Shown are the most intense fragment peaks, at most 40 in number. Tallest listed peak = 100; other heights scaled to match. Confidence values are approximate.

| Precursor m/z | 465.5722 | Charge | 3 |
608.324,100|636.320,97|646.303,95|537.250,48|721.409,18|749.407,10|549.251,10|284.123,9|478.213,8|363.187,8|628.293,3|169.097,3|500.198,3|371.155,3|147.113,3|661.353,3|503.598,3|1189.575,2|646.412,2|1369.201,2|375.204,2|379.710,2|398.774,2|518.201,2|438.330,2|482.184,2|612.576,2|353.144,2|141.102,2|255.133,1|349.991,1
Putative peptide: HRENVIPADSEK - 99%
Mods: none; Calculated mass: 1393.6950 Da; Error: -0.2 ppm; Share of listed intensity explained: 94%; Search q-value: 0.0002; Protein: Serine/threonine-protein kinase/endoribonuclease IRE1 (ERN1, O75460); Location: 386-397; Organism: Homo sapiens
Labelled peaks: internal PA-CO 141.102; y1 147.113; internal PA 169.097; internal PAD 284.123; y3 363.187; internal PADS 371.155; b6^2 375.204; y4 478.213; internal PADSE 500.198; b4 537.250; y5 549.251; a5 608.324; y6-H2O 628.293; b5 636.320; y6 646.303; a6 721.409; b6 749.407

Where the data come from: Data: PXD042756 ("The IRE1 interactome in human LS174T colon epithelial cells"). Source species: Homo sapiens. Sample conditions: strain: LS174T; material: colon epithelial cell line. Proteins were subjected to digestion with trypsin. What were the spectra measured on? Q Exactive. Where isotope peaks gave a fragment's charge, it was converted to its singly charged m/z.